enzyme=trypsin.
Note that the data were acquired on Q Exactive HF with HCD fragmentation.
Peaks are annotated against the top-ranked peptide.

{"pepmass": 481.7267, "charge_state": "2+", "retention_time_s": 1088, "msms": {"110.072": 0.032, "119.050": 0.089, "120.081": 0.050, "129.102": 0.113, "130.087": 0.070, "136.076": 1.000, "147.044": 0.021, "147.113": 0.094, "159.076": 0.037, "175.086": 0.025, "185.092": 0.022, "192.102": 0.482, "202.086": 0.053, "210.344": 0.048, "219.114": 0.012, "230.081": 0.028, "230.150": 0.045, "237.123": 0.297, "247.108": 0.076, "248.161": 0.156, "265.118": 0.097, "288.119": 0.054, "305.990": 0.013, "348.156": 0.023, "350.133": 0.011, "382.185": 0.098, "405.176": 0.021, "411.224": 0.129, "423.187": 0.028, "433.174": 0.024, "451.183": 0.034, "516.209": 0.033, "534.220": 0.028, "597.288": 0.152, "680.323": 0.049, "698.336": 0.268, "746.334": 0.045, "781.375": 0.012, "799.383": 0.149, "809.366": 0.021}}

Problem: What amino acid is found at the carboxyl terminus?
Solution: The residue is lysine (K).

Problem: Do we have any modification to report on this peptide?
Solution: Negative.

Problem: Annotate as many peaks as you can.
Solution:
ion	m/z
y1	147.11
y2	248.16
y3	411.22
y5	597.29
y6	698.34
y7	799.38
b2	265.12
y1-H2O	129.10
y1-NH3	130.09
y2-H2O	230.15
y6-H2O	680.32
y7-H2O	781.38
b2-H2O	247.11
b3-H2O	348.16
b5-H2O	534.22
a2	237.12
int(TDA)	288.12
int(DAY)	350.13
int(TDAY)	451.18
immonium Y	136.08

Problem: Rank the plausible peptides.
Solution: YTTDAYTK (prob. 99%)

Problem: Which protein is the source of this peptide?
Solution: Alpha-subunit of electron transfer flavoprotein (etfA1, Q188I8), residues 81 to 88.

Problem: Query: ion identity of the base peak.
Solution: m/z 136.076 corresponds to immonium Y, i.e. the immonium ion of tyrosine.

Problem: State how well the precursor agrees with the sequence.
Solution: Calculation gives m/z 481.7269, hence an error of -0.4 ppm.